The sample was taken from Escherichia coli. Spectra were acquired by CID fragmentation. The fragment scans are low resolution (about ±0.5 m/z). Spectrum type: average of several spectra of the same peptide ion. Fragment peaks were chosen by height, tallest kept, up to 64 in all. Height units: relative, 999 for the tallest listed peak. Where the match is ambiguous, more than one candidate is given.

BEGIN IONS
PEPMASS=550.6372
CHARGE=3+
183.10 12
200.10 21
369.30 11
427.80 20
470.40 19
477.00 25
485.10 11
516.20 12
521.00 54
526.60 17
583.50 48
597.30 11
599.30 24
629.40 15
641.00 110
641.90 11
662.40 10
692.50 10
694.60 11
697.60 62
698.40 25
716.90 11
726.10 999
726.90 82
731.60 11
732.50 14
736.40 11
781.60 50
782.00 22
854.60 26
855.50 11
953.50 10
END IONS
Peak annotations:
y5: 599.30
y8: 854.60
y11 2+: 583.50
y12 2+: 641.00
y14 2+: 726.10
b2: 200.10
b10 2+: 477.00
y8 13C: 855.50
Best hit: AQGLDIVVGVVETHGR [99%]
Formula: C71H120N22O23
Calculated monoisotopic mass: 1648.8897 Da
Matched intensity: 71%
Protein match: Sensor protein KdpD (kdpD, P21865)
Position in protein: 50-65
Species: Escherichia coli
Stretches of unproven order: A1-Q2, G3-L4, I6-V8, G9-V10, E12-R16